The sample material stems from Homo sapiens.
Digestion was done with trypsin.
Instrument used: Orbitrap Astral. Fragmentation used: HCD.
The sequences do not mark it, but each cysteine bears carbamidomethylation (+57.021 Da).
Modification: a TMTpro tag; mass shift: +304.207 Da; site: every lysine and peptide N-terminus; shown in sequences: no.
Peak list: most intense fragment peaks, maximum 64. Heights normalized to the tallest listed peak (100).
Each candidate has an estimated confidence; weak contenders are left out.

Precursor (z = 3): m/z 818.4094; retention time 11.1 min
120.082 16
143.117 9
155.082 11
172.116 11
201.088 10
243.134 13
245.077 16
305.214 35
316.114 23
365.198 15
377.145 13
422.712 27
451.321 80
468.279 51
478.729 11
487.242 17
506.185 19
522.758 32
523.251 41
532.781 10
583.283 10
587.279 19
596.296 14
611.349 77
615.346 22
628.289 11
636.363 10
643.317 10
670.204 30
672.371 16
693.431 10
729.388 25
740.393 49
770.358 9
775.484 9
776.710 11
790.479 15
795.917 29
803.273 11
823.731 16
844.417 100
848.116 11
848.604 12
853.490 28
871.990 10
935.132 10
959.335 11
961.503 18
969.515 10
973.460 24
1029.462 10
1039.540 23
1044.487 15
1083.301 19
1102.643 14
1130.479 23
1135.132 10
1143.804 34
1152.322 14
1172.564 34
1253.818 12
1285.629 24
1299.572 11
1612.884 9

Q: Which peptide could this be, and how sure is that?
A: YFGGDEAAGLEADLECK
Assignment confidence: confident

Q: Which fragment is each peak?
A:
451.321 → y1
611.349 → y2
740.393 → y3
853.490 → y4
1039.540 → y6
468.279 → b1
615.346 → b2
672.371 → b3
729.388 → b4
844.417 → b5
973.460 → b6
1044.487 → b7
1172.564 → b9
1285.629 → b10
201.088 → EA internal
243.134 → LE internal
245.077 → DE internal
316.114 → DEA internal
377.145 → FGGD internal
120.082 → imm F
305.214 → whole tag

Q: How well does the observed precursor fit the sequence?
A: The calculated m/z equals 818.4099; accordingly, the error equals -0.6 ppm.